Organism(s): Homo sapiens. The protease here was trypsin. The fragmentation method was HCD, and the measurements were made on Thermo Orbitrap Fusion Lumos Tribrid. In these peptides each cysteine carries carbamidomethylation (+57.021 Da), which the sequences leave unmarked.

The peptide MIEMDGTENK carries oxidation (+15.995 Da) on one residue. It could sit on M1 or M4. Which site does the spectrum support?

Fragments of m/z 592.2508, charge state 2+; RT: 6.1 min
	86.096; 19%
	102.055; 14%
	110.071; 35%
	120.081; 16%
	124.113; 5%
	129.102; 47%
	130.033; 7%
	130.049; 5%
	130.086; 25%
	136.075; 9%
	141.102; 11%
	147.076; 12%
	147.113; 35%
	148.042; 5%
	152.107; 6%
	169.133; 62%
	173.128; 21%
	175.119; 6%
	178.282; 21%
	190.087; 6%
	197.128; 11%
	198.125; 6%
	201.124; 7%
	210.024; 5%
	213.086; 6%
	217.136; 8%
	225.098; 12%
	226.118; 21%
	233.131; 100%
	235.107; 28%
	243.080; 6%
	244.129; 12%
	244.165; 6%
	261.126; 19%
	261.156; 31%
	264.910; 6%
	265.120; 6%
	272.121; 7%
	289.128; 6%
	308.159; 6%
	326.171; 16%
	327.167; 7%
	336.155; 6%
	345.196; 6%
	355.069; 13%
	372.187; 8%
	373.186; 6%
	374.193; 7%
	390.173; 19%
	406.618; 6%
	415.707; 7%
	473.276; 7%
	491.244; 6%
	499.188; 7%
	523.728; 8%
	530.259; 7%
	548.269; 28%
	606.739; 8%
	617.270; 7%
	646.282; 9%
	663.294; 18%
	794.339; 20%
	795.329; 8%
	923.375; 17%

Answer: M1 (M[Oxidation]IEMDGTENK). The fragment evidence, b2 at 261.126, b3 at 390.173 and y7 at 794.339, agrees with M1 but not with M4.

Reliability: very high
Fragment assignments: 233.131 a2 | 129.102 y1-18 | 147.113 y1 | 261.156 y2 | 548.269 y5 | 130.086 y1-17 | 794.339 y7 | 86.096 L/I immonium | 390.173 b3 | 261.126 b2 | 663.294 y6 | 923.375 y8 | 326.171 b3-64 | 102.055 E immonium | 244.129 y2-17 | 197.128 b2-64 | 372.187 y3-18 | 530.259 y5-18 | 491.244 y4